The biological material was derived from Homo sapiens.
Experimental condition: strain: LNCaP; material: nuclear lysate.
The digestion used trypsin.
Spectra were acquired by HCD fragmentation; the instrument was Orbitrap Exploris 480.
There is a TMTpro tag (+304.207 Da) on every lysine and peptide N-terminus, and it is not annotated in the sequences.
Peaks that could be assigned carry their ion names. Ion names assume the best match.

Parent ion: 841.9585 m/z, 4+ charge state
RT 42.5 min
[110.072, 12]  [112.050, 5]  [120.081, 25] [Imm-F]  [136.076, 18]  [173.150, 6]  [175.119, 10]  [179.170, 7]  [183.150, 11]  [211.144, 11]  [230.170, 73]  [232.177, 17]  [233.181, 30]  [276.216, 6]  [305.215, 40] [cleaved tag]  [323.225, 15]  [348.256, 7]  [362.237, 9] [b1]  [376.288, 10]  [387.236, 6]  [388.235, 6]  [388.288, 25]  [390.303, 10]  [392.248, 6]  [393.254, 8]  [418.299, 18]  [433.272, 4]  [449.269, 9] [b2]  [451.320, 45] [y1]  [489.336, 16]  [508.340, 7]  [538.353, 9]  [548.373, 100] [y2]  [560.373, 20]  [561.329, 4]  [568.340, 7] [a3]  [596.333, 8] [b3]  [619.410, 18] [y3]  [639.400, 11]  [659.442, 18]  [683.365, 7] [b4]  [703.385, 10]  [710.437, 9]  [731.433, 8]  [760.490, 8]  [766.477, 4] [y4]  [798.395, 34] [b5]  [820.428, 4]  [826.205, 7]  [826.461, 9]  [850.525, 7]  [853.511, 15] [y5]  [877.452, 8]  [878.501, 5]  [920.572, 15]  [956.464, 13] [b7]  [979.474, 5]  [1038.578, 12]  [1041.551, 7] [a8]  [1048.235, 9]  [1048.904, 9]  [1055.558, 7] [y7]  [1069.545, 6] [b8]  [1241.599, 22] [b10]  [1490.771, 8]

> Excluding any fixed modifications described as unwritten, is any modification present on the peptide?
Yes, the peptide has oxidation on M13.

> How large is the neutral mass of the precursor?
3363.805 Da, the result of (m/z minus 1.00728) times 4.

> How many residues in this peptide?
21 residues long.

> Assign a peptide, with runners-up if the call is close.
GSFSDTGLGDGKM[Oxidation]KSDSFAPK [0.99]

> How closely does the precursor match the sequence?
Calculated m/z 841.9604 implies an error of -2.3 ppm.

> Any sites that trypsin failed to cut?
The sequence shows 2: after K12 and K14.